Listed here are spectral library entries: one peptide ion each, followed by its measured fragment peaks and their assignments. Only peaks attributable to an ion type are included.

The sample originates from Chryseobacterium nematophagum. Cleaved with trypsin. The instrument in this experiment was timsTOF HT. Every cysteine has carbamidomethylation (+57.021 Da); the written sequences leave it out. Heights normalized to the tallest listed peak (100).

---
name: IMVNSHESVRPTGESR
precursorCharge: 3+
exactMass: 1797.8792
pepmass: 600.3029
mz_values: [245.131, 262.149, 550.281, 559.288, 627.815, 646.320, 719.836, 768.888, 843.407, 988.520, 1117.561, 1153.586, 1341.653, 1455.698, 1537.739, 1554.766, 1668.771, 1685.807, 1798.892]
intensity_values: [1, 1, 1, 7, 7, 1, 2, 2, 13, 6, 5, 2, 25, 62, 13, 100, 4, 63, 100]
ion: ["b2", "y2", "y10-H2O 2+", "y10 2+", "y11 2+", "y6", "y13-NH3 2+", "y14-H2O 2+", "y15 2+", "y9", "y10", "b10", "y12", "y13", "b14", "y14", "y15-NH3", "y15", "precursor"]
Probability: 99%

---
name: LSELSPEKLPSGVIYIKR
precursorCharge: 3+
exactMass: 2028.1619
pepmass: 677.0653
mz_values: [312.155, 330.166, 416.298, 417.202, 442.230, 443.253, 468.283, 530.284, 573.356, 579.363, 692.447, 756.378, 791.519, 848.531, 866.465, 884.475, 935.568, 997.559, 1014.603, 1032.620, 1145.704, 1273.805, 1337.741, 1402.841, 1481.883, 1499.896, 1568.917, 1586.929, 1700.014, 1811.046, 1829.047, 1898.077, 1916.090, 2029.167]
intensity_values: [10, 8, 6, 2, 8, 4, 12, 4, 3, 27, 31, 5, 5, 15, 3, 9, 15, 10, 6, 100, 11, 8, 3, 6, 6, 63, 3, 50, 20, 12, 14, 5, 36, 18]
ion: ["b3-H2O", "b3", "y3", "SELS internal", "SPEK internal", "b4", "y8 2+", "b5", "y10 2+", "y4", "y5", "b7", "y6", "y7", "b8-H2O", "b8", "y8", "b9", "y9-H2O", "y9", "y10", "y11", "b13", "y12", "y13-H2O", "y13", "y14-H2O", "y14", "y15", "y16-H2O", "y16", "y17-H2O", "y17", "precursor"]
Probability: 99%

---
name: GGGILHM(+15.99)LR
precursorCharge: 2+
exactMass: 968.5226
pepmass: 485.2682
mz_values: [257.161, 285.156, 288.202, 371.239, 428.245, 456.756, 507.301, 508.299, 535.292, 572.297, 621.384, 668.357, 682.333, 685.382, 734.463, 798.464, 855.481, 969.531]
intensity_values: [8, 10, 8, 13, 5, 3, 6, 66, 3, 49, 100, 2, 4, 52, 5, 5, 3, 41]
ion: ["a4", "b4", "y2", "y3-CH4SO", "y7 2+", "y8 2+", "a6", "y4-CH4SO", "b6", "y4", "y5-CH4SO", "y5-NH3", "b7", "y5", "y6-CH4SO", "y6", "y7", "precursor"]
Probability: 99%